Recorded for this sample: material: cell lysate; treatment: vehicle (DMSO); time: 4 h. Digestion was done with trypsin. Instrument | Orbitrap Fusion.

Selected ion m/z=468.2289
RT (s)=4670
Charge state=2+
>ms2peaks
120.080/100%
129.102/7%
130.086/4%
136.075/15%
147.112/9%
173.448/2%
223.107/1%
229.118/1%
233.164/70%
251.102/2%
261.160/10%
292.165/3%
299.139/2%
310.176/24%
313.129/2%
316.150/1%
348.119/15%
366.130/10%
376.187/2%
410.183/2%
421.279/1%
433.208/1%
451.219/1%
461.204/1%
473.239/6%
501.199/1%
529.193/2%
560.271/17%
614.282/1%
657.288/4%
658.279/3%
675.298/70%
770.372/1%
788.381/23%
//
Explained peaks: {"immonium F": 120.080, "y1-H2O": 129.102, "y1-NH3": 130.086, "immonium Y": 136.075, "y1": 147.112, "int(SY-CO)": 223.107, "int(LD)": 229.118, "a2": 233.164, "int(SY)": 251.102, "b2": 261.160, "y2-H2O": 292.165, "y2": 310.176, "int(LDS)": 316.150, "int(DSY-H2O)": 348.119, "int(DSY)": 366.130, "b3": 376.187, "y3": 473.239, "int(DSYY)": 529.193, "y4": 560.271, "y5-H2O": 657.288, "y5": 675.298, "y6-H2O": 770.372, "y6": 788.381}
Top hit: FLDSYYK
Confidence in the match: 0.99
Modified residues: none; Molecular formula: C46H62N8O13; Error: -0.4 ppm; Intensity explained: 96%; Bonds covered: 6 of 6; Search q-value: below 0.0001